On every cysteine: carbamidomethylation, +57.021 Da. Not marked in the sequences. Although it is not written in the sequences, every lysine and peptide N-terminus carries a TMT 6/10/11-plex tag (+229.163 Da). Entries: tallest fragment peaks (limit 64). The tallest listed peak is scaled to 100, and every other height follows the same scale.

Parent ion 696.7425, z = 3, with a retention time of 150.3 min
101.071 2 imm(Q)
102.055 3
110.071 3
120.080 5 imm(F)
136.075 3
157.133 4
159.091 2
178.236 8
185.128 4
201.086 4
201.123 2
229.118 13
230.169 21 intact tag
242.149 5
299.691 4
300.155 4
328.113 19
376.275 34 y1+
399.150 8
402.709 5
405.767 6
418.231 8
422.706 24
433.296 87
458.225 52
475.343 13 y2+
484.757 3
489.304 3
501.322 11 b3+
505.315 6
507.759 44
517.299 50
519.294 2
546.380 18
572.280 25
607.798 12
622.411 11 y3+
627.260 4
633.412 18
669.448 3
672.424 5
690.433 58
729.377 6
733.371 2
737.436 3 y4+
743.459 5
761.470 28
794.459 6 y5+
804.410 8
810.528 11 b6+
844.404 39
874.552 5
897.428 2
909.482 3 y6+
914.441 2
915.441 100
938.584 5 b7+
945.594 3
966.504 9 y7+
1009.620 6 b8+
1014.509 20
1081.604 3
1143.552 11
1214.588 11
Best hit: LGTPVLQALGDGN(deam)FVK
Confidence: fairly confident
Formula: C90[13C]8H160N20[15N]2O27
Monoisotopic mass: 2087.2032 Da
Mass error: +1.2 ppm
Share of listed intensity explained: 15%
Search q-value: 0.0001
Source protein: phosphoenolpyruvate carboxykinase (GTP) (PCK2, A0ABI7ZXR9)
Position in protein: 194-209
Measured neutral mass: 2087.206 Da

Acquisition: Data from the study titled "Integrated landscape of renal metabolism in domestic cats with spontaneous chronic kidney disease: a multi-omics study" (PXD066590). The sample material stems from Felis catus. The sample: material: kidney cortex. Digestion was done with trypsin. The peptides were measured on Orbitrap Fusion Lumos.